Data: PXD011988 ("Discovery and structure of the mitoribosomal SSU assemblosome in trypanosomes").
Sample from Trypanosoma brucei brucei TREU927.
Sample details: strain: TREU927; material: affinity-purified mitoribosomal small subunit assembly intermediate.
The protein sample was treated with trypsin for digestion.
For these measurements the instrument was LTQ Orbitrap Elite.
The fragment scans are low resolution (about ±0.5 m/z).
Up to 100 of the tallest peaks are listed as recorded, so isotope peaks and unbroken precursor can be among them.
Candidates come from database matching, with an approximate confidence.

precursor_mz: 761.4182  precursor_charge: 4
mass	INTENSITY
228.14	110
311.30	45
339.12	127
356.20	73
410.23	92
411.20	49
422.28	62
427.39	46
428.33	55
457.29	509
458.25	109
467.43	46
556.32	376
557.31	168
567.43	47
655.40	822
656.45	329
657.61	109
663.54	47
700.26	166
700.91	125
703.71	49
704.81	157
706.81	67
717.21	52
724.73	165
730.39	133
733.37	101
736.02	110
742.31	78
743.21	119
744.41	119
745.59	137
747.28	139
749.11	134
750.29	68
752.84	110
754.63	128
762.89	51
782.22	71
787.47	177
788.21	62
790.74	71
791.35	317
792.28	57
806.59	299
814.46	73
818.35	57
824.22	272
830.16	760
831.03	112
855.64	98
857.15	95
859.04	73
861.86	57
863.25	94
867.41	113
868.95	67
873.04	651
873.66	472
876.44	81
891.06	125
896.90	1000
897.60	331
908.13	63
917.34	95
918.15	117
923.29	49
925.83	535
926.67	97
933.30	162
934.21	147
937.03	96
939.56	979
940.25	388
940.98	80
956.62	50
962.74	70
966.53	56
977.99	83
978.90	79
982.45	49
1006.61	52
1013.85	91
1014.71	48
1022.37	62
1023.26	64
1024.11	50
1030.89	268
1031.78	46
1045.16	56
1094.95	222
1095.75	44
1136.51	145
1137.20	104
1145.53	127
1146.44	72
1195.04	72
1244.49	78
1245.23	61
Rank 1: unidentified
Measured neutral mass: 3041.644 Da